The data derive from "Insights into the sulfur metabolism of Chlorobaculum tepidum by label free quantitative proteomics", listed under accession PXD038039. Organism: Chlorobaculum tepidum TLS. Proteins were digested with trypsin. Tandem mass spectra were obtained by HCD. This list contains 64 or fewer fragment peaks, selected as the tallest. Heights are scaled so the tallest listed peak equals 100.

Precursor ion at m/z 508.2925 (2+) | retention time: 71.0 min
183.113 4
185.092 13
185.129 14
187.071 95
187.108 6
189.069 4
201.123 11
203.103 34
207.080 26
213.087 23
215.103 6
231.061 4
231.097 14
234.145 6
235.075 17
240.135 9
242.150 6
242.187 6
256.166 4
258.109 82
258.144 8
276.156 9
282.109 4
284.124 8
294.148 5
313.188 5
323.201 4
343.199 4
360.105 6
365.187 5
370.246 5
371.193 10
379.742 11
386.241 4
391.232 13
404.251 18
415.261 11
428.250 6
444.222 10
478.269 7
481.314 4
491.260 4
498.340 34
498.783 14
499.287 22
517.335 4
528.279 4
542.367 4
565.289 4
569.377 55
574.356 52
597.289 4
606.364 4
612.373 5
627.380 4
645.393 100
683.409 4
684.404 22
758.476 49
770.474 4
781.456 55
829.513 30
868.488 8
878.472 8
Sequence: DAALAGLKEK (0.99)
PTMs: none
Formula: C44H78N12O15
Explained intensity: 54%
Backbone bonds with an ion: 7 of 9
Protein: Probable chaperone protein ClpB 1 (clpB1, Q8KG79)
Precursor neutral mass: 1014.570 Da
Order not fixed by the main ion series: D1-A2, E9-K10
Assignments:
y6	645.393
b2	187.071
b3	258.109
y5	574.356
y7	758.476
y8	829.513
prec-18^2+	499.287
y3	404.251
internal AL	185.129
y7^2+	379.742
y8^2+	415.261
b4	371.193
y2	276.156
y2-18	258.144
internal GLKE	428.250
internal LAG	242.150
internal LK	242.187
internal AGLK	370.246
internal ALAG	313.188
y3-18	386.241
y6^2+	323.201
y4	517.335
internal AAL	256.166
a4	343.199
y6-18	627.380